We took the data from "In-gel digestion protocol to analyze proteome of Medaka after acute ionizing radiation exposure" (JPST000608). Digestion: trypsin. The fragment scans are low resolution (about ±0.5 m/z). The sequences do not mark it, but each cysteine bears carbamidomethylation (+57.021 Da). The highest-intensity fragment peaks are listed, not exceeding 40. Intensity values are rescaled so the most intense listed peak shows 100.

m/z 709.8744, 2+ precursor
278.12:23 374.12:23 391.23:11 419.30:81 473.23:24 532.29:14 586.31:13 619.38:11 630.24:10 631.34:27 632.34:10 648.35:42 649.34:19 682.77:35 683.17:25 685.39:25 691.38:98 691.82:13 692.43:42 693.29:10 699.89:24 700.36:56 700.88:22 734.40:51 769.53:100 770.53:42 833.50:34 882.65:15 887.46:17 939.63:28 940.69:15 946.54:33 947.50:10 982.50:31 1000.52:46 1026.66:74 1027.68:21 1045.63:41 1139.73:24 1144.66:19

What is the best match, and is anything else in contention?
NCVVLVDSLPFR [0.99]

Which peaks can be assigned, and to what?
b(3)	374.12
y(3)	419.30
b(4)	473.23
y(4)	532.29
b(5)	586.31
y(5)	619.38
b(6)	685.39
y(6)	734.40
y(7)	833.50
b(8)	887.46
y(8)	946.54
y(8) isotope	947.50
b(9)-H2O	982.50
b(9)	1000.52
y(9)	1045.63
y(10)	1144.66

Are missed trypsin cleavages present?
Zero.

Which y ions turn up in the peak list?
y3, y4, y5, y6, y7, y8, y9 and y10.

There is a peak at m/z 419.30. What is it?
Ion: y(3). m/z: 419.30. Corresponds to the last 3 residues (PFR), charge 1+.